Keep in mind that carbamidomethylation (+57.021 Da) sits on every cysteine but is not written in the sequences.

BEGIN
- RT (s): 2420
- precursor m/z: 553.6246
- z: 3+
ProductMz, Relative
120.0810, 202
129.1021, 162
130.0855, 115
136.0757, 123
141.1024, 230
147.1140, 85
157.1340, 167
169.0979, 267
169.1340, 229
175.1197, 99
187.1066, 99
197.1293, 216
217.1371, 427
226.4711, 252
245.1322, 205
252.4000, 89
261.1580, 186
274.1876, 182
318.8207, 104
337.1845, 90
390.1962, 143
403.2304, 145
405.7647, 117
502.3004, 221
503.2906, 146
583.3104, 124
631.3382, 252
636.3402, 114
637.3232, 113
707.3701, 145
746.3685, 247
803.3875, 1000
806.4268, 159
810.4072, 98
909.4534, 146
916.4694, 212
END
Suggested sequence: LAESTVAALGDEVEVR, confident
Molecular formula: C70H119N19O27
Precursor mass error: -0.2 ppm
Cleavages seen: 8 of 15
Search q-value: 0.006
Peak identities:
mz,ion
175.1197,y1 +R
274.1876,y2 +V
403.2304,y3 +E
502.3004,y4 +V
631.3382,y5 +E
746.3685,y6 +D
803.3875,y7 +G
916.4694,y8 +L
583.3104,b6-H2O
157.1340,a2

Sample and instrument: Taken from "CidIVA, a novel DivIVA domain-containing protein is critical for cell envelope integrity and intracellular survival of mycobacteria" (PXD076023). Protease: trypsin. Mass spectrometer orbitrap, fragmentation HCD.